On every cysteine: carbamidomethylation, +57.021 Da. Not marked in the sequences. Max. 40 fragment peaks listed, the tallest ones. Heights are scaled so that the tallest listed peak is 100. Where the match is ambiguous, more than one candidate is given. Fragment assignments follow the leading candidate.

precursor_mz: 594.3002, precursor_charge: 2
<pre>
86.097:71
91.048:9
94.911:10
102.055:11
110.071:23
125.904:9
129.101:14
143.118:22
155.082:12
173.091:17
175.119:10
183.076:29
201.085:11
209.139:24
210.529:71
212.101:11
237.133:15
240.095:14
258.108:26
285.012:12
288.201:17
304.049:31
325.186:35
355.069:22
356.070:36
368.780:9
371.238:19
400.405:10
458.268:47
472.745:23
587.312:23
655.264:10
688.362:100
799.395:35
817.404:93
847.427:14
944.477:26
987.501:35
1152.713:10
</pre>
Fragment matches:
175.119 → y1
288.201 → y2
688.362 → y6
817.404 → y7
987.501 → y9
201.085 → b2
258.108 → b3
799.395 → y7-H2O
183.076 → b2-H2O
240.095 → b3-H2O
102.055 → a1
173.091 → a2
86.097 → L/I immonium
Matches:
#1 EAGLEDVDAIR, 0.99
Modified residues: none
Error: +2.4 ppm
Matched intensity: 46%
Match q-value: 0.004
Protein's organism: Toxoplasma gondii
Neutral mass: 1186.586 Da
Peptide ends: one end was not made by the enzyme
Residues the ladder does not order: E1-A2, D6-A9

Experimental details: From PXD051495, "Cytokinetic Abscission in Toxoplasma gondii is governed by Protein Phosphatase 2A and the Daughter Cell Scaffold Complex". Derived from Toxoplasma gondii. Digestion: trypsin. MS/MS acquired on Q Exactive HF.